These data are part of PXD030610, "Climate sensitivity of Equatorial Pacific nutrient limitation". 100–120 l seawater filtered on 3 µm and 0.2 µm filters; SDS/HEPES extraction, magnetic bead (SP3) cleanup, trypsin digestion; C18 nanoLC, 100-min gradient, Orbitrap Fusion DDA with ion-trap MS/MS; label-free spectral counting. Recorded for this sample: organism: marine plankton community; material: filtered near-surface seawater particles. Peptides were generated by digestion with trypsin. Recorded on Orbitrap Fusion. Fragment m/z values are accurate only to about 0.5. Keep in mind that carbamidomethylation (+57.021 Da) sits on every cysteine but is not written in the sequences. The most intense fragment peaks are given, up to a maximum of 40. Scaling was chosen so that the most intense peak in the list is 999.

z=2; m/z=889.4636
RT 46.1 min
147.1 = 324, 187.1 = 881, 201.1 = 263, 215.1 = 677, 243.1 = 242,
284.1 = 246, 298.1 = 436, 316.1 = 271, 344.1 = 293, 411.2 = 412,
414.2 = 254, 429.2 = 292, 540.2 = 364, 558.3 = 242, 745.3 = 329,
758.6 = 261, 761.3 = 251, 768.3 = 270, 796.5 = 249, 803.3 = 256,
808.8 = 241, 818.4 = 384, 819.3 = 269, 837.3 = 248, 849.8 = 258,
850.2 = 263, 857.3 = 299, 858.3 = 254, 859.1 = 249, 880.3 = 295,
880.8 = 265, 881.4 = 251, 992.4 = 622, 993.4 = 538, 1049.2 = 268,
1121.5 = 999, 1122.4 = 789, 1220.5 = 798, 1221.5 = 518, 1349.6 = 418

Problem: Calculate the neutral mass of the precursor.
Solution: That works out to 1776.913 Da: (m/z − 1.00728) × 2.

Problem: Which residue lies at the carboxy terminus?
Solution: Lysine (K)

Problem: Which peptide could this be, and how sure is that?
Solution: TITLEVESSDTIDNLK
Confidence: near certain, 99%

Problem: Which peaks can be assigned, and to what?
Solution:
147.1: y(1)
187.1: a(2)
215.1: b(2)
243.1: y(2)-NH3
298.1: b(3)-H2O
316.1: b(3)
411.2: b(4)-H2O
429.2: b(4)
540.2: b(5)-H2O
558.3: b(5)
768.3: b(7)-H2O
818.4: y(7)
880.3: precursor-H2O++
992.4: y(9)
1121.5: y(10)
1122.4: y(10) isotope
1220.5: y(11)
1221.5: y(11) isotope
1349.6: y(12)

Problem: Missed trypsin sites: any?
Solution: No missed sites.

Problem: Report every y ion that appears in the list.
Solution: y1, y7, y9, y10, y11 and y12.